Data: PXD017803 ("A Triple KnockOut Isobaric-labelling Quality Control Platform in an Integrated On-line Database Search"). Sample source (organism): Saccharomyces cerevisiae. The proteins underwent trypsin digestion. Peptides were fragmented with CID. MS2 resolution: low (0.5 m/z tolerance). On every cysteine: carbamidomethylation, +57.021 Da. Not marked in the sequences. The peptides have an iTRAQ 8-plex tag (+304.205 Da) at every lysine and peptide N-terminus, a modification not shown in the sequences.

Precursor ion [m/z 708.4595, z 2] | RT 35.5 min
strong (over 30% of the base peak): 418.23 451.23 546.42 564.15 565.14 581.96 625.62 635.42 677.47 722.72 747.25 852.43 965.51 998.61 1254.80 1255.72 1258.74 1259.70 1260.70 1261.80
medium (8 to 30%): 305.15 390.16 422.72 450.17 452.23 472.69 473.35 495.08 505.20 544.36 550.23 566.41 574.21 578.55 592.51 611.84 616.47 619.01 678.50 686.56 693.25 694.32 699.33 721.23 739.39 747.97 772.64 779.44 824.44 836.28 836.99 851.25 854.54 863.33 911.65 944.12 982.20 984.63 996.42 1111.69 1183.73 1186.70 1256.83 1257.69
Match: LSSFILK (0.75) or LSSFLIK (0.25)
These differ only by I and L, which have the same mass.
Precursor neutral mass: 1414.904 Da
Marked peaks, assuming the first:
mz,ion
451.23,y1
677.47,y3
824.44,y4
911.65,y5
998.61,y6
418.23,b1
505.20,b2
739.39,b4
852.43,b5
965.51,b6
546.42,y2-H2O
574.21,b3-H2O
390.16,a1
564.15,a3 or y2
699.33,parent-H2O²⁺
452.23,y1 iso1
678.50,y3 iso1